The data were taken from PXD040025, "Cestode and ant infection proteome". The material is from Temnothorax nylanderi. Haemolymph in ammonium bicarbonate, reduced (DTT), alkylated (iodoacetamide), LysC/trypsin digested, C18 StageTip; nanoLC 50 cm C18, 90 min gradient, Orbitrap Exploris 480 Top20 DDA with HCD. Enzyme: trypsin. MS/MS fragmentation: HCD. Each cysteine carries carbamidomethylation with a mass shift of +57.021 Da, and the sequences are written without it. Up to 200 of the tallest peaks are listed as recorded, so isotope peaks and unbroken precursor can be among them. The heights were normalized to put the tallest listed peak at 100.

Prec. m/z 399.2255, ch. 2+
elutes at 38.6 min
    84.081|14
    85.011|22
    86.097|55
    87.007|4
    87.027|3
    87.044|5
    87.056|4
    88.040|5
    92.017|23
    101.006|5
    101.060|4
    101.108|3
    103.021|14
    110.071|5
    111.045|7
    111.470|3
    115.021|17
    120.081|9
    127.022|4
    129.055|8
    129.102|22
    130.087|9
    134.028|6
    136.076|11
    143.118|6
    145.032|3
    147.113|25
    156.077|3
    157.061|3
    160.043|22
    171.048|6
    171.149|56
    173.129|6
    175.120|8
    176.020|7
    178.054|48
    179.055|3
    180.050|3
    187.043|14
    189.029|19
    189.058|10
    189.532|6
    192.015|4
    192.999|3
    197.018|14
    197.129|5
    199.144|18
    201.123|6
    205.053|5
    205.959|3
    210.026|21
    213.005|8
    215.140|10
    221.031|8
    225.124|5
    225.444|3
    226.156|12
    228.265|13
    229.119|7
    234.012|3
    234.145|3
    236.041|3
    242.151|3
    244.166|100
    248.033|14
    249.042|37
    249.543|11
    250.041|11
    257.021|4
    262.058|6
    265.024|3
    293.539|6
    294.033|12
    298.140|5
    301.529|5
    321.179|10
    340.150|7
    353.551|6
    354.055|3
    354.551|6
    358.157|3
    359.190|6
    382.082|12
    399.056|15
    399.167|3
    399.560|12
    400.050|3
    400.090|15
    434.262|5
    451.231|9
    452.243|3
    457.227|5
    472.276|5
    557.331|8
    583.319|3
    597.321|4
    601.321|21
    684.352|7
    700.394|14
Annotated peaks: y1 +K 147.113, y2 +S 234.145, y3 +S 321.179, y4 +L 434.262, y5 +Y 597.321, y6 +S 684.352, b2 +LS 201.123, y1-H2O 129.102, y1-NH3 130.087, a2 173.129, immonium K-NH3 84.081, immonium L/I 86.097, immonium K 101.108, immonium Y 136.076
Likeliest peptide: LSYLSSK
How sure: high
Not ruled out: n/a
PTMs: none; Molecular formula: C36H60N8O12; Theoretical neutral mass: 796.4331 Da; Precursor mass error: +4.2 ppm; Bonds covered: 6 of 6; Order not fixed by the main ion series: none